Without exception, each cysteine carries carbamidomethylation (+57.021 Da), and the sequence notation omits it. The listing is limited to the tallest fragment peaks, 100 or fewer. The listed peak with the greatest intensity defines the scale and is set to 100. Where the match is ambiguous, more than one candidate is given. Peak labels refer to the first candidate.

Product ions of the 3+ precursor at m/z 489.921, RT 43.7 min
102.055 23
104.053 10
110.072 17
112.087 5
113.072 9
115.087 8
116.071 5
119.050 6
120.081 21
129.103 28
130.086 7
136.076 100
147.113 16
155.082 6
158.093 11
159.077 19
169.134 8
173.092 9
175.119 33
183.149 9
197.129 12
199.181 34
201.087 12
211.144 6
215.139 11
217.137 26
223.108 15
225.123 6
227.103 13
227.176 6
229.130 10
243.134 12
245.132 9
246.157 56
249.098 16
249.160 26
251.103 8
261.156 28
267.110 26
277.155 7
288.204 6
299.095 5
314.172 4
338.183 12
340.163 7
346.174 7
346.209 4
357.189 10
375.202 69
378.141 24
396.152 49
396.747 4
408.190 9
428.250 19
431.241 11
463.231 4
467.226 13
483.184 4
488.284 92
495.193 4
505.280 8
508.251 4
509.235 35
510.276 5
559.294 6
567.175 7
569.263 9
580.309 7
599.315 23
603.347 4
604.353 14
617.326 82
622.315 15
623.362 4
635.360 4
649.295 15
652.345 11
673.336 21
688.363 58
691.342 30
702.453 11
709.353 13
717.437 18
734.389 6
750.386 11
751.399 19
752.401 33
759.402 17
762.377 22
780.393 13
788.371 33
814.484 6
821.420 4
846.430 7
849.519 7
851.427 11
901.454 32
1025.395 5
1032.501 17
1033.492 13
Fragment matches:
175.119	y1
246.157	y2
375.202	y3
488.284	y4
617.326	y5
688.363	y6
759.402	y7
846.430	y8
267.110	b2
396.152	b3
509.235	b4
622.315	b5
709.353	b6
780.393	b7
851.427	b8
158.093	y1-NH3
229.130	y2-NH3
357.189	y3-H2O
599.315	y5-H2O
249.098	b2-H2O
378.141	b3-H2O
691.342	b6-H2O
346.174	b6-H2O 2+
762.377	b7-H2O
102.055	a1
159.077	internal SA
173.092	internal AE-CO
199.181	internal LL-CO
201.087	internal AE
215.139	internal EL-CO
225.123	internal EL-H2O
227.176	internal LL
243.134	internal EL
314.172	internal AEL
110.072	immonium H
112.087	immonium R-NH3
Proposed peptide: EHELLSAAELEAR - near certain
Modifications: none
Chemical formula: C62H102N18O23
Intensity explained: 52%
Backbone bonds with an ion: 11 of 12
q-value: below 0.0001
From protein: phenylalanine--tRNA ligase (pheS, A0A0B7GVG9)
Order taken from the database: E1-H2

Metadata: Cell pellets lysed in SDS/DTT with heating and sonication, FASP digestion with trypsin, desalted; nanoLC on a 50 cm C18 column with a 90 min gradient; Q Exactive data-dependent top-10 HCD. The sample: organism: Treponema phagedenis; material: cell pellet. The protease here was trypsin. For these measurements the instrument was Q Exactive.